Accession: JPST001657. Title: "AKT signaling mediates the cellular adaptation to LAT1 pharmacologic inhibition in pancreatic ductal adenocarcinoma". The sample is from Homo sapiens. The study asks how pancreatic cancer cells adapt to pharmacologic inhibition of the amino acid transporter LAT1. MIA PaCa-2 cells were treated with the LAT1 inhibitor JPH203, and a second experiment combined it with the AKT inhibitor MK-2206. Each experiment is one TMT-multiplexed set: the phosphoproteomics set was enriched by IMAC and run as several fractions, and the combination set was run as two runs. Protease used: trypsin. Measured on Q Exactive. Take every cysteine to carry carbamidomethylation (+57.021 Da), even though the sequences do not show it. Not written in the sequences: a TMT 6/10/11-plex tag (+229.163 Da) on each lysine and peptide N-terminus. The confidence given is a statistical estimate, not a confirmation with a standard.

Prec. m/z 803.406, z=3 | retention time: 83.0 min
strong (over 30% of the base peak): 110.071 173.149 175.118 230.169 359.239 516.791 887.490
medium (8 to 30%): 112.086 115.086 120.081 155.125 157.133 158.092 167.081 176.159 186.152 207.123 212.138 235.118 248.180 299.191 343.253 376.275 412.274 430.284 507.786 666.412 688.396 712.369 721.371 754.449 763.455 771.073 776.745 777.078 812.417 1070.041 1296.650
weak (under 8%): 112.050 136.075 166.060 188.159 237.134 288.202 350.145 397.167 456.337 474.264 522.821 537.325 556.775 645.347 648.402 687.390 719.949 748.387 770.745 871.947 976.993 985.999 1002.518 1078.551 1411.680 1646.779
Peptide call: S(ph)LPRPHDFFDAQTLDAIR
Confidence: 99%
Modifications: phosphorylation on S1
Theoretical neutral mass: 2407.1889 Da
Share of listed intensity explained: 49%
Backbone bonds with an ion: 10 of 17
Source protein: Zinc finger protein AEBP2 (AEBP2, Q6ZN18)
Observed mass: 2407.196 Da
Order not shown by the fragments: L2-H6, A11-Q12, T13-L14
Fragment ions: immonium H at 110.071; immonium R-NH3 at 112.086; immonium F at 120.081; y1-NH3+ at 158.092; y1+ at 175.118; whole tag at 230.169; y2+ at 288.202; int. PHD at 350.145; y3+ at 359.239; b1+ at 397.167; b2-H3PO4+ at 412.274; y4+ at 474.264; b7-H3PO4++ at 507.786; b7++ at 556.775; y6+ at 688.396; b10-H3PO4++ at 712.369; prec-H3PO4+++ at 770.745; prec-H3PO4+++ iso1 at 771.073; y8+ at 887.490; y9+ at 1002.518; y11+ at 1296.650; y12+ at 1411.680